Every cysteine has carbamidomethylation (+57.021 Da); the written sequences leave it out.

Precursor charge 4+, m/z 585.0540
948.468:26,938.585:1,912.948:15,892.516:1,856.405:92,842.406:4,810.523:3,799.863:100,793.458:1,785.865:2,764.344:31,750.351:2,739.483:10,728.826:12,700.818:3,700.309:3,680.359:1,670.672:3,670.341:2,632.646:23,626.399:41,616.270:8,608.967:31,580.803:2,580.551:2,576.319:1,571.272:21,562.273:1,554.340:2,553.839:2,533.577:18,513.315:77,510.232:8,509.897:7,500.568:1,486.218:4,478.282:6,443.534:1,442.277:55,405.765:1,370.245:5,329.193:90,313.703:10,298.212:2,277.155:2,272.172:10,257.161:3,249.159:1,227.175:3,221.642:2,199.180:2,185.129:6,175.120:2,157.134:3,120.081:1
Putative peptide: FGGEPHHSPGPMPAGAALLALGPR
Match probability: 99%
Mods: none
Formula: C105H161N31O28S
Intensity explained: 97%
Neutral mass: 2336.187 Da
Identified fragments: {"120.081": "imm(F)", "157.134": "internal AL-CO", "175.120": "y1+", "185.129": "internal AL", "199.180": "internal LL-CO", "221.642": "y4++", "227.175": "internal LL", "257.161": "y5++", "272.172": "y2+", "298.212": "internal ALL", "313.703": "y6++", "329.193": "y3+", "370.245": "y7++", "405.765": "y8++", "442.277": "y4+", "443.534": "b13+++", "486.218": "b15+++", "509.897": "b16+++", "510.232": "b16+++ isotope", "513.315": "y5+", "533.577": "b17+++", "553.839": "y12++", "554.340": "y12++ isotope", "571.272": "b18+++", "580.551": "p-H2O++++", "580.803": "p-NH3++++", "608.967": "b19+++", "616.270": "b12++", "626.399": "y6+", "632.646": "b20+++", "670.341": "b21+++", "670.672": "b21+++ isotope", "700.309": "b14++", "700.818": "b14++ isotope", "728.826": "b15++", "739.483": "y7+", "764.344": "b16++", "799.863": "b17++", "810.523": "y8+", "856.405": "b18++", "912.948": "b19++", "938.585": "y10+", "948.468": "b20++"}

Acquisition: Conditions of this sample: run type: standard. Fragmented by HCD. Material: synthetic peptides.